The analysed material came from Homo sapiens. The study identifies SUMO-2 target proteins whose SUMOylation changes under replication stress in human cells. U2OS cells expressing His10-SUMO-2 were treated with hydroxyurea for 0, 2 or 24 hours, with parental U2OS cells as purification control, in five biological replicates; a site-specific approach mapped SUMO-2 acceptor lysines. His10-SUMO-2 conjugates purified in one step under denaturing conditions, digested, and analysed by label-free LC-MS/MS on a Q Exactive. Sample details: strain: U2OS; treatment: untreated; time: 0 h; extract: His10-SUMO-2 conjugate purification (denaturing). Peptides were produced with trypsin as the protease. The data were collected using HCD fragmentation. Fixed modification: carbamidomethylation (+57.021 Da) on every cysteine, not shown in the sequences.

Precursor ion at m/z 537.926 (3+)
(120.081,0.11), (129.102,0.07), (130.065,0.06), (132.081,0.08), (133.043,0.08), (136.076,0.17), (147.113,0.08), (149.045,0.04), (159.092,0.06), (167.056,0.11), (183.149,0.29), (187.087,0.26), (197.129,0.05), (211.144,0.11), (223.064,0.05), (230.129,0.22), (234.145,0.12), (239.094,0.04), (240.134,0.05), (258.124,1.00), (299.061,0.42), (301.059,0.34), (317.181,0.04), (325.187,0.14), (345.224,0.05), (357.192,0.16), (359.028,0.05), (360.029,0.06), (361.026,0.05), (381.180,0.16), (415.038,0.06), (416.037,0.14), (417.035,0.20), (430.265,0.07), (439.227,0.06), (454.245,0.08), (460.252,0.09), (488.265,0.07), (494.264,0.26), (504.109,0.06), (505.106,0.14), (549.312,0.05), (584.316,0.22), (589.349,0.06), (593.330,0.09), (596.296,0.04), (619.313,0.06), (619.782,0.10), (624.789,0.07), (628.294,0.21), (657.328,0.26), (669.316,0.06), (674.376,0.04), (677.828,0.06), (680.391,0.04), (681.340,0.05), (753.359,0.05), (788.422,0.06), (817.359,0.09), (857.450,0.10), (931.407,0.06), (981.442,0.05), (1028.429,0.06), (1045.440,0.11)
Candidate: AWVPINNCYLM(ox)SK [0.99]
Explained intensity: 57%; From protein: MYND-type zinc finger-containing chromatin reader ZMYND8 (ZMYND8, Q9ULU4); Residues: 314-326
What each peak is:
* 147.113 = y1
* 234.145 = y2
* 381.180 = y3
* 494.264 = y4
* 657.328 = y5
* 817.359 = y6
* 931.407 = y7
* 1045.440 = y8
* 628.294 = y10++
* 677.828 = y11++
* 258.124 = b2
* 357.192 = b3
* 454.245 = b4
* 129.102 = y1-H2O
* 317.181 = y3-CH4SO
* 430.265 = y4-CH4SO
* 593.330 = y5-CH4SO
* 753.359 = y6-CH4SO
* 981.442 = y8-CH4SO
* 596.296 = y10-CH4SO++
* 619.782 = y10-NH3++
* 669.316 = y11-NH3++
* 230.129 = a2
* 183.149 = int(PI-CO)
* 197.129 = int(VP)
* 211.144 = int(PI)
* 325.187 = int(PIN)
* 439.227 = int(PINN)
* 133.043 = C(cam) immonium
* 136.076 = Y immonium
* 159.092 = W immonium